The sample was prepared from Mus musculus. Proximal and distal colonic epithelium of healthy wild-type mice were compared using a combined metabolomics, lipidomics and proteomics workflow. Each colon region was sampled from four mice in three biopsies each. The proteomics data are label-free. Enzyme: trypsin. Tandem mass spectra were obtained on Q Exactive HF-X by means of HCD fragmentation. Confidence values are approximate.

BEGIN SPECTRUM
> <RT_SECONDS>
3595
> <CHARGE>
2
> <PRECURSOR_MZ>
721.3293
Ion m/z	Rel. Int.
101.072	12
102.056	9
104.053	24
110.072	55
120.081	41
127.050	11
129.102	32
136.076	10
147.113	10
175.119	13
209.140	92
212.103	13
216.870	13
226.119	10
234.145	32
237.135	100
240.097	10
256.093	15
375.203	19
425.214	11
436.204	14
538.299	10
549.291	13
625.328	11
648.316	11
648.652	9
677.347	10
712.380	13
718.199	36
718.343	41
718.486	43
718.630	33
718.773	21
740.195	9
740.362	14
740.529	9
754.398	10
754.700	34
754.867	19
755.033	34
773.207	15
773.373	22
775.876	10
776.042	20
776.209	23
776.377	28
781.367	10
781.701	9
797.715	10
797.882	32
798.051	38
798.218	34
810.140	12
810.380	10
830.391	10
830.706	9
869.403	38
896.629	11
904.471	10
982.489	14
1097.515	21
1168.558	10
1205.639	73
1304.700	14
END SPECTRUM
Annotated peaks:
ion	m/z
immonium E	102.056
b2-H2O	127.050
immonium Y	136.076
y1	175.119
b3-H2O	256.093
y3	425.214
y4	538.299
y5	625.328
y7	869.403
y8	982.489
y9	1097.515
y10	1168.558
Top candidate: GSEADIDESLYSR
Posterior probability: 90%
Mods: none; Molecular formula: C59H92N16O26; Matched intensity: 12%; Cleavages seen: 8 of 12; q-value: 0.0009; Source protein: Ubiquitin-like modifier-activating enzyme 1 (Uba1, Q02053); Residues: 45-57; Measured neutral mass: 1440.644 Da